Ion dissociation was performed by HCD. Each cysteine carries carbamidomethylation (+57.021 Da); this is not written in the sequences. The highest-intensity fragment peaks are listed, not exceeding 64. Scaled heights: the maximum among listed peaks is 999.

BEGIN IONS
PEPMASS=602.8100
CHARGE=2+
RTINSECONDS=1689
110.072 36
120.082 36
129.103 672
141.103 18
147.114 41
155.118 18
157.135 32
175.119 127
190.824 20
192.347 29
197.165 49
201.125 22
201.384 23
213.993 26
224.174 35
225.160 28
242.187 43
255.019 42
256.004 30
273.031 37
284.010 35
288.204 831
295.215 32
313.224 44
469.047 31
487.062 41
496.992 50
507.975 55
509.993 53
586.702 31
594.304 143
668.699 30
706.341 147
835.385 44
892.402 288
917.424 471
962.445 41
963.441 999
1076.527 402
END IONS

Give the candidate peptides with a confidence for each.
KLAGESESN(deam)LR, probable, 90%

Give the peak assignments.
175.12 (y1+) | 224.17 (b2-H2O+) | 225.16 (b2-NH3+) | 242.19 (b2+) | 288.20 (y2+) | 295.22 (b3-H2O+) | 313.22 (b3+) | 594.30 (parent-NH3++) | 706.34 (y6+) | 835.39 (y7+) | 892.40 (y8+) | 917.42 (b9+) | 963.44 (y9+) | 1076.53 (y10+)

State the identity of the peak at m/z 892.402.
Peak m/z 892.402 -> y8+: the last 8 residues (GESESNLR), charge 1+.

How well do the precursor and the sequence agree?
That is an error of -3.4 ppm, since the calculated m/z is 602.8120.